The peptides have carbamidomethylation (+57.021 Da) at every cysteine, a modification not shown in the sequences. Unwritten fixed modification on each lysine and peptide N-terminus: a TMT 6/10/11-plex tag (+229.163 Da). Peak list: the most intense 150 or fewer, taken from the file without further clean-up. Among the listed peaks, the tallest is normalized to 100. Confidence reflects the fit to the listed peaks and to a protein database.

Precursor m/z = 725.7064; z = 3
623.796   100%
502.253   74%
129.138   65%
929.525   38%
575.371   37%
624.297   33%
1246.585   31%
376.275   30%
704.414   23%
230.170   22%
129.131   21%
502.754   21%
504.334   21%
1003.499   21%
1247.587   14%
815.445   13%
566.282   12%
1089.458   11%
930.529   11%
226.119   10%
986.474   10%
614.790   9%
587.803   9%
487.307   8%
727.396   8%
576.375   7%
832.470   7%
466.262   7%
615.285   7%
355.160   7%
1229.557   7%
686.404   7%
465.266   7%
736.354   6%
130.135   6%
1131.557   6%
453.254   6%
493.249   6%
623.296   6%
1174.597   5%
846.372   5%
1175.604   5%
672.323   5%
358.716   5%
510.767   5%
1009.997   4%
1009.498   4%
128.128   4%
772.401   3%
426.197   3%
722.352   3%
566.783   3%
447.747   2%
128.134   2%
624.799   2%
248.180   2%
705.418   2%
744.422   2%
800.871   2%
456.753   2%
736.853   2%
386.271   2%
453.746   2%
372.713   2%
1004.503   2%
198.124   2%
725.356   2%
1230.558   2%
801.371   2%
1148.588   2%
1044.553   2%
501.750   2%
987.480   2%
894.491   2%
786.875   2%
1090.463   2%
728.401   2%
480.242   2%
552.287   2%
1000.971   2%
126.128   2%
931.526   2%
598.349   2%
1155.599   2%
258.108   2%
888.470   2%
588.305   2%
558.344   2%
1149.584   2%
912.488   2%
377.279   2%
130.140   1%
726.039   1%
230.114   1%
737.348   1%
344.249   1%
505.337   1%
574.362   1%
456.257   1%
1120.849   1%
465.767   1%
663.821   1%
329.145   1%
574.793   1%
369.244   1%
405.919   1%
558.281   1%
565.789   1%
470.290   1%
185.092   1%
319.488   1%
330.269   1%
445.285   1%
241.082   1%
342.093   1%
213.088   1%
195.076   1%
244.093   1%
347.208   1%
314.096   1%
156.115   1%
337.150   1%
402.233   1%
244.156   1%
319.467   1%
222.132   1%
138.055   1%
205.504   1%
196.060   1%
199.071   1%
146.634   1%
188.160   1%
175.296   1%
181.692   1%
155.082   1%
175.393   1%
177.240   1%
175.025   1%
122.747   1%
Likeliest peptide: RTQESGDQDPQEAQK - 0.99
Elemental formula: C83[13C]8H149N25[15N]2O34
Theoretical neutral mass: 2174.0969 Da
Explained intensity: 84%
Bond coverage: 11 of 14
Species: Homo sapiens
Neutral mass: 2174.097 Da
Specificity: one end was not made by the enzyme
Order taken from the database: T2-E4, S5-G6
Fragment annotation:
126.128  reporter ion
128.128  reporter ion
128.134  reporter ion
129.131  reporter ion
129.138  reporter ion
130.135  reporter ion
130.140  reporter ion
185.092  int. DP-28
198.124  int. PQ-28
213.088  int. DP
226.119  int. PQ
230.114  int. TQ
230.170  intact tag
244.093  int. DQ
244.156  y2-17^2
258.108  int. QE
329.145  int. QEA
337.150  int. PQE-18
355.160  int. PQE
372.713  b4^2
376.275  y1
377.279  y1 isotope
386.271  b1
426.197  int. PQEA
456.257  y6-18^2
456.753  y6-17^2
465.266  y6^2
465.767  y6^2 isotope
470.290  b2-17
487.307  y2-17
493.249  b7-18^2
502.253  b7^2
502.754  b7^2 isotope
504.334  y2
505.337  y2 isotope
558.344  y3-17
566.282  b8^2
566.783  b8^2 isotope
575.371  y3
576.375  y3 isotope
598.349  b3-17
614.790  b9-18^2
623.796  b9^2
624.297  b9^2 isotope
624.799  b9^2 2nd isotope
672.323  b10^2
686.404  y4-18
704.414  y4
705.418  y4 isotope
727.396  b4-17
728.401  b4-17 isotope
736.354  b11^2
736.853  b11^2 isotope
737.348  b11^2 2nd isotope
744.422  b4
800.871  b12^2
801.371  b12^2 isotope
815.445  y5-17
832.470  y5
888.470  b6
929.525  y6
930.529  y6 isotope
931.526  y6 2nd isotope
986.474  b7-17
987.480  b7-17 isotope
1003.499  b7
1004.503  b7 isotope
1044.553  y7
1131.557  b8
1229.557  b9-17
1230.558  b9-17 isotope
1246.585  b9
1247.587  b9 isotope

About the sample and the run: Origin (species): Homo sapiens. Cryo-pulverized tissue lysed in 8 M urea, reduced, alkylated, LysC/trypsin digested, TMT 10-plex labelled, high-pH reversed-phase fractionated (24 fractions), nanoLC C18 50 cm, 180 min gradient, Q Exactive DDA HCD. Experimental condition: material: lung tissue; clinical group: never-smoker lung adenocarcinoma without EGFR or ALK alteration; extract: tryptic peptides, high-pH reversed-phase fraction, global proteome; fraction: 10. Protease for the digest: trypsin. Peptides were fragmented with HCD and the spectra were recorded on Q Exactive.